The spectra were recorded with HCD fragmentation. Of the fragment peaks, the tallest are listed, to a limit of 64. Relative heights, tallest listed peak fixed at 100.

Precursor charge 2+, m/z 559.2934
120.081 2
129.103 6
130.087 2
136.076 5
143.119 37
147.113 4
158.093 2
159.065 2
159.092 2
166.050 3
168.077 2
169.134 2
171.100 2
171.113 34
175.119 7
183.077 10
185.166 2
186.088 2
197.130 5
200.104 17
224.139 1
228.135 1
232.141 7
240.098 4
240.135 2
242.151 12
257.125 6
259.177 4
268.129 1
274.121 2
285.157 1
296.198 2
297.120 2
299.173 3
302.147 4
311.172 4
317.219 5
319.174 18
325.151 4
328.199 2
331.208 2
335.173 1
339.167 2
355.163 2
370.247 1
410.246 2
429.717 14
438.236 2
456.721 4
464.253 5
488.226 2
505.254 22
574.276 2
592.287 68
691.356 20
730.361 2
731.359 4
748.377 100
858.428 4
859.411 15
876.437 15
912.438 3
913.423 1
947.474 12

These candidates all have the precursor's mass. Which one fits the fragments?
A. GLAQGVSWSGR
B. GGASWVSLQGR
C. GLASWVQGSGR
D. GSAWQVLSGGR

GLAQGVSWSGR, candidate A. b and y ions that find a matching peak: 11 for A, 3 for B, 7 for C and 2 for D.

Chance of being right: 99%
What each peak is:
ion	m/z
a(2)	143.119
y(1)-NH3	158.093
imm W	159.092
b(2)	171.113
y(1)	175.119
int QG	186.088
int AQ	200.104
b(3)-H2O	224.139
y(2)	232.141
b(3)	242.151
int AQG	257.125
int SW	274.121
int QGV	285.157
y(3)-NH3	302.147
y(3)	319.174
y(8)-H2O^2+	429.717
y(4)-NH3	488.226
y(4)	505.254
y(5)-H2O	574.276
y(5)	592.287
y(6)	691.356
y(7)-H2O	730.361
y(7)	748.377
y(8)-H2O	858.428
y(8)-NH3	859.411
y(8)	876.437
y(9)	947.474